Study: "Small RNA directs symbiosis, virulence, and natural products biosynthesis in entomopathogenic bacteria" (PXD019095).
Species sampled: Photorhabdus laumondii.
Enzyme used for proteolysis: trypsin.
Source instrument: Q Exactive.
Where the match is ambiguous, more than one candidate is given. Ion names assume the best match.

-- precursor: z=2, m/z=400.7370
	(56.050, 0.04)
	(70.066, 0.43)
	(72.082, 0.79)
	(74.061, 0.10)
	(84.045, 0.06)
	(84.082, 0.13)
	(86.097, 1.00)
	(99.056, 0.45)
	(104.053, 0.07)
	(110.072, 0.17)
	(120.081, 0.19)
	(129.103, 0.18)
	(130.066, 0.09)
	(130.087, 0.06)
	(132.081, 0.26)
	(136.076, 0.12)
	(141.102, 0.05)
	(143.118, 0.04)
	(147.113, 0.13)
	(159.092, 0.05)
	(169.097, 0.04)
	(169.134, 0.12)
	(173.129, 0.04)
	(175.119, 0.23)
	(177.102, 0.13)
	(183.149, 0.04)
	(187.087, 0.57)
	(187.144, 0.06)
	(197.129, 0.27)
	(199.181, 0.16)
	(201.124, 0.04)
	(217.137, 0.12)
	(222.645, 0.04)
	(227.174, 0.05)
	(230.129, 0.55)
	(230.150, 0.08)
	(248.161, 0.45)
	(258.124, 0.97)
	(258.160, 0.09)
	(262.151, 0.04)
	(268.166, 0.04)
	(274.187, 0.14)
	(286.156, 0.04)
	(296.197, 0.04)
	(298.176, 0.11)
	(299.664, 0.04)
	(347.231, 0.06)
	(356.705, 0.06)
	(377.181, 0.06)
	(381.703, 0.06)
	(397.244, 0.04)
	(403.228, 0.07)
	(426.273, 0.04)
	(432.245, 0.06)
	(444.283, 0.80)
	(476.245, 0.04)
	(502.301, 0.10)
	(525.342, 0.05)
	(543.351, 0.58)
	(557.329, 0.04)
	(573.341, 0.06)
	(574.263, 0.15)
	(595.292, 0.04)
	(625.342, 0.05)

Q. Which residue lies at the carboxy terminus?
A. That is lysine (K).

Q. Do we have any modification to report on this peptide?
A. No, none.

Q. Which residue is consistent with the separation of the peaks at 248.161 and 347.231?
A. Here the gap is 99.070, a match for valine (V) with its residue mass of 99.068.

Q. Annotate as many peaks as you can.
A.
  147.11 y1
  248.16 y2
  347.23 y3
  444.28 y4
  222.65 y4++
  543.35 y5
  258.12 b2
  129.10 y1-H2O
  130.09 y1-NH3
  230.15 y2-H2O
  426.27 y4-H2O
  525.34 y5-H2O
  356.71 y6-NH3++
  230.13 a2
  169.13 int VP-CO
  173.13 int VT-CO
  197.13 int VP
  201.12 int VT
  258.16 int WV-CO
  286.16 int WV
  296.20 int VPV
  298.18 int PVT
  397.24 int VPVT
  70.07 imm. P
  72.08 imm. V
  74.06 imm. T
  84.08 imm. K-NH3
  159.09 imm. W

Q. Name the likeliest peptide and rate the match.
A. AWVPVTK
Est. probability: 0.99

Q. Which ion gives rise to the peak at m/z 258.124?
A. m/z: 258.124 | Ion: b2 | Description: the first 2 residues (AW), charge 1+

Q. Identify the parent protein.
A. Xaa-Pro dipeptidase (pepQ, Q7MZ93), residues 58 to 64.

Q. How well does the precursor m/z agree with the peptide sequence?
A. theoretical_mz=400.7369; error=+0.3 ppm.

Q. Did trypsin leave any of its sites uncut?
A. It has none.